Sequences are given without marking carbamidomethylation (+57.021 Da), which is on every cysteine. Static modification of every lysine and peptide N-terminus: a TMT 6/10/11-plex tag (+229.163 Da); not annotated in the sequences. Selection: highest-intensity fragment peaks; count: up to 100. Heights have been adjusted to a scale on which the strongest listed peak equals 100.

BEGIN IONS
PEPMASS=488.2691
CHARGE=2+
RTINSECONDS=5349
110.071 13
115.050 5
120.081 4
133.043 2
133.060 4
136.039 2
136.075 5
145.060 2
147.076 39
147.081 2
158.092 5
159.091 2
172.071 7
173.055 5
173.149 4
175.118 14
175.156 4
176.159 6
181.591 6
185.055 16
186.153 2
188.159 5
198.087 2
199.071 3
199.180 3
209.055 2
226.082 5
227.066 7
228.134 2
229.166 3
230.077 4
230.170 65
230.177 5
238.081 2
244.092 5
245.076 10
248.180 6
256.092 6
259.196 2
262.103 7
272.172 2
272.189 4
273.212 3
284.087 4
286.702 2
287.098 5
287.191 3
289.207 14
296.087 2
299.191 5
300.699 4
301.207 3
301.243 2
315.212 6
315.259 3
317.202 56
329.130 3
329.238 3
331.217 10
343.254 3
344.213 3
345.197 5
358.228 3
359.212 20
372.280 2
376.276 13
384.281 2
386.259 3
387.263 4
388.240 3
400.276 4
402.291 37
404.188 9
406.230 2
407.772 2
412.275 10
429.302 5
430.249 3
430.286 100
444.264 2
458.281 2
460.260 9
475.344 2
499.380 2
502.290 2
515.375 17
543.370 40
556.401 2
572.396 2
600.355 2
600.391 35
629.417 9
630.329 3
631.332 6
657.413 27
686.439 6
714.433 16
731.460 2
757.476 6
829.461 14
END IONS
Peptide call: SLLGGGDQ (0.99)
Mods: only the fixed ones | Monoisotopic mass: 974.5236 Da | Precursor error: +0.1 ppm | Bond coverage: 7 of 7
What each peak is: 115.050 (int. GG); 145.060 (int. GD-CO); 147.076 (y1); 172.071 (int. GGG); 173.055 (int. GD); 228.134 (int. LGG); 230.077 (int. GGD); 230.170 (whole tag); 244.092 (y2-H2O); 245.076 (y2-NH3); 262.103 (y2); 287.098 (int. GGGD); 289.207 (a1); 317.202 (b1); 402.291 (a2); 412.275 (b2-H2O); 430.286 (b2); 515.375 (a3); 543.370 (b3); 572.396 (a4); 600.391 (b4); 629.417 (a5); 657.413 (b5); 686.439 (a6); 714.433 (b6); 829.461 (b7)

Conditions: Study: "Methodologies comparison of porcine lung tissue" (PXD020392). This one is from Sus scrofa domesticus. Cleaved with trypsin. Precursors were fragmented using HCD; instrument: Orbitrap Fusion Lumos.